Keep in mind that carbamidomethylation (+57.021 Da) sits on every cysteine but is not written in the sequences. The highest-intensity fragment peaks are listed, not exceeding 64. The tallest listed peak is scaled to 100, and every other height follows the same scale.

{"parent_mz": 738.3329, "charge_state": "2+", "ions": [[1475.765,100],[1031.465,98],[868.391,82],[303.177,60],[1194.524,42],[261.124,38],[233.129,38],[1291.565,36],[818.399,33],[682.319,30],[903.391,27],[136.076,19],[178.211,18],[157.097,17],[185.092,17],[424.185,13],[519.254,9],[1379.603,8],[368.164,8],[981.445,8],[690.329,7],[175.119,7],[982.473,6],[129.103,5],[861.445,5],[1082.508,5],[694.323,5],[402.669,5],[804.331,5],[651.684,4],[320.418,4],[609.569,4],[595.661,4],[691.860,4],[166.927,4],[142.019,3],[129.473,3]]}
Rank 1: PSPYYWYTDQR (0.99)
Theoretical neutral mass: 1474.6517 Da; Precursor error: -0.3 ppm; Matched intensity: 65%; Cleavages seen: 8 of 10; Precursor neutral mass: 1474.651 Da; Specificity: one end was not made by the enzyme; Stretches of unproven order: P1-S2, T8-D9
Ion assignments: 136.076 is immonium Y, 157.097 is a2, 175.119 is y1, 185.092 is b2, 233.129 is int PY-CO, 261.124 is int PY, 303.177 is y2, 424.185 is int PYY, 519.254 is y4, 682.319 is y5, 868.391 is y6, 1031.465 is y7, 1194.524 is y8, 1291.565 is y9

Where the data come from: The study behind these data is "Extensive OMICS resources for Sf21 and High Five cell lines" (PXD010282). The study's record names Spodoptera frugiperda and Trichoplusia ni. Experimental condition: strain: High Five; material: cells; extract: tryptic peptides, high pH reversed-phase prefractionated; method: MaxQuant Andromeda peak list, HCD FTMS. Enzyme: trypsin. Where isotope peaks gave a fragment's charge, it was converted to its singly charged m/z.